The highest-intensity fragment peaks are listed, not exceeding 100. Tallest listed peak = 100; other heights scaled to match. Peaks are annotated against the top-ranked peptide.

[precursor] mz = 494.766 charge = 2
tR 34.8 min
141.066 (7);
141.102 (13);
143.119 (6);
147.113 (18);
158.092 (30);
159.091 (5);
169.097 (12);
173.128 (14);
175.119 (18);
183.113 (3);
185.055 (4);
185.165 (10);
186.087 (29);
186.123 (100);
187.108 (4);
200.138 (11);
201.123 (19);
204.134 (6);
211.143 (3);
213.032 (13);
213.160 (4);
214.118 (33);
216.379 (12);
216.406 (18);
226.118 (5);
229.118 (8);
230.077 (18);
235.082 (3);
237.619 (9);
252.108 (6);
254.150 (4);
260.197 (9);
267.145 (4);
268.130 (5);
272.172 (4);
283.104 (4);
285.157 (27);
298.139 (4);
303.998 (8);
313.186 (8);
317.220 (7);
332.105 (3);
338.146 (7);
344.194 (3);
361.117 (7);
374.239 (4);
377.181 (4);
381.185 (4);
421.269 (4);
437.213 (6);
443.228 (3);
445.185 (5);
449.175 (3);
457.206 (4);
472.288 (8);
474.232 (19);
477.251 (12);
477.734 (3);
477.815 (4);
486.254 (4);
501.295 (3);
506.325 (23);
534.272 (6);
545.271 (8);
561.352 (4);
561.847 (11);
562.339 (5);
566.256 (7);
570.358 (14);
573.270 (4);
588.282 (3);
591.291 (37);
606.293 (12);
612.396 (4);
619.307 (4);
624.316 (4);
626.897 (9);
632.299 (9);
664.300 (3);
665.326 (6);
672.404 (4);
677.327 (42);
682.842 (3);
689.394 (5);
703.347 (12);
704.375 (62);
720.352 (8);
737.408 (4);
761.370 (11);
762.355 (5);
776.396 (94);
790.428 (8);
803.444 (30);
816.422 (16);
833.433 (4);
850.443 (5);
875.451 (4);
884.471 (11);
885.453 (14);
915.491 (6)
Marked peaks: y1 +K = 147.113; y2 +L = 260.197; y3 +N = 374.239; y4 +C[Carbamidomethyl] = 534.272; y5 +G = 591.291; y6 +I = 704.375; y7 +V = 803.444; b2 +NA = 186.087; b3 +V = 285.157; b3-18 = 267.145; b3-17 = 268.130; a2 = 158.092; precursor-17(2+) = 486.254; internal-GC[Carbamidomethyl]N = 332.105; internal-IGC[Carbamidomethyl]N = 445.185
Best match: NAVIGC[Carbamidomethyl]NLK
Confidence: 75%
Other candidates: NAVLGC[Carbamidomethyl]NLK (20%)
Likely co-fragmented peptide: NVVAEC[Carbamidomethyl]LGK (2+, m/z 495.26): y2 = 204.134; b2 = 214.118; b3 = 313.186; y3 = 317.220; y4 = 477.251; y5 = 606.293; y6 = 677.327; y7 = 776.396

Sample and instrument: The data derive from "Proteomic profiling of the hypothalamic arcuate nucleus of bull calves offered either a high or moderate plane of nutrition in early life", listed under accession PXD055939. Sample origin: Bos taurus. Conditions of this sample: material: hypothalamic arcuate nucleus. Peptides were produced with trypsin as the protease. Acquisition: HCD on Q Exactive HF.